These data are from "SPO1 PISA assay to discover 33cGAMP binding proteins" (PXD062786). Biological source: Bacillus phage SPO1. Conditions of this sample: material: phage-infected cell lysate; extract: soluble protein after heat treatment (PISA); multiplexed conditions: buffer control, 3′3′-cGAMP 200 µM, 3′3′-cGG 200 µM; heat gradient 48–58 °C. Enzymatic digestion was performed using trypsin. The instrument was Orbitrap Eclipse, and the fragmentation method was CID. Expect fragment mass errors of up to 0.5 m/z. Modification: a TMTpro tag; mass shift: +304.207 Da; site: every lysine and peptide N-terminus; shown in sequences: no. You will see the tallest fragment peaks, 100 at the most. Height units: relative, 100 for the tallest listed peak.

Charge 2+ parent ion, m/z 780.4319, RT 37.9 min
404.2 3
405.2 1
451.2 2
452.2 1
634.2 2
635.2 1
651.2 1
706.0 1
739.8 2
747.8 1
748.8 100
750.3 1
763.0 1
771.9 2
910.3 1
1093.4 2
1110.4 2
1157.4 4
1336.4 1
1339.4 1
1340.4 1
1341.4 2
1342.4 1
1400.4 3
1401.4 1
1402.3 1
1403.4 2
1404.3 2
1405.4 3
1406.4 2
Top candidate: VTEQM(ox)AEK
Est. probability: 90%
Modifications: oxidation on M5 | Elemental formula: C54[13C]14H116N12[15N]4O22S | Calculated mass: 1558.8522 Da | Precursor error: -1.9 ppm | Share of listed intensity explained: 4% | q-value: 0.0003 | Precursor neutral mass: 1558.849 Da
What each peak is: 404.2 is b1+; 451.2 is y1+; 405.2 is b1+ iso1